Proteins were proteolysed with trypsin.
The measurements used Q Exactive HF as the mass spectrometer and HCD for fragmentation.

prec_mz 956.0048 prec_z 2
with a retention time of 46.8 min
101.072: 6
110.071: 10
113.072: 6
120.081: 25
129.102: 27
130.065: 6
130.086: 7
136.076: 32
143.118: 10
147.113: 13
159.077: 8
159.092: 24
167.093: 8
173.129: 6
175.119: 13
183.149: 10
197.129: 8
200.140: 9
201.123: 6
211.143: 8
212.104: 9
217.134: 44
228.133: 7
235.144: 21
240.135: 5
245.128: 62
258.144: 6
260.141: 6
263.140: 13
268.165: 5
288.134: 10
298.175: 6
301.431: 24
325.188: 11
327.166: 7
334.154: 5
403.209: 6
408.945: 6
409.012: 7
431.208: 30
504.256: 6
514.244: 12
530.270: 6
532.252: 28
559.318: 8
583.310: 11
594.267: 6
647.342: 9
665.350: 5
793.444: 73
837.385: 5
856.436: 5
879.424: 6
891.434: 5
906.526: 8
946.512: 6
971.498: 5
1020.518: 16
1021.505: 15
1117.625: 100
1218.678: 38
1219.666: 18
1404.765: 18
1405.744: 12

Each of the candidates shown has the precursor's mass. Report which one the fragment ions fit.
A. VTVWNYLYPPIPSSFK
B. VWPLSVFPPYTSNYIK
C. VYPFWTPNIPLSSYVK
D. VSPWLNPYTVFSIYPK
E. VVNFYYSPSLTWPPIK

C, VYPFWTPNIPLSSYVK. Series b and y, matched ions: 2 for A, 1 for B, 10 for C, 1 for D and 1 for E.

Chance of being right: 99%
What each peak is: 120.08 is immonium F, 129.10 is y1-H2O, 130.09 is y1-NH3, 136.08 is immonium Y, 147.11 is y1, 159.09 is immonium W, 173.13 is internal-LS-CO, 183.15 is internal-IP-CO, 200.14 is internal-NI-CO, 201.12 is internal-LS, 211.14 is internal-IP, 212.10 is internal-PN, 228.13 is internal-NI, 235.14 is a2, 245.13 is b2-H2O, 260.14 is internal-WT-CO, 263.14 is b2, 288.13 is internal-WT, 298.18 is internal-PLS, 325.19 is internal-PNI, 334.15 is internal-FW, 431.21 is internal-PFW, 559.32 is y10++, 583.31 is y5, 647.34 is internal-PLSSYV, 793.44 is y7, 891.43 is b7, 906.53 is y8, 1117.63 is y10, 1218.68 is y11, 1404.77 is y12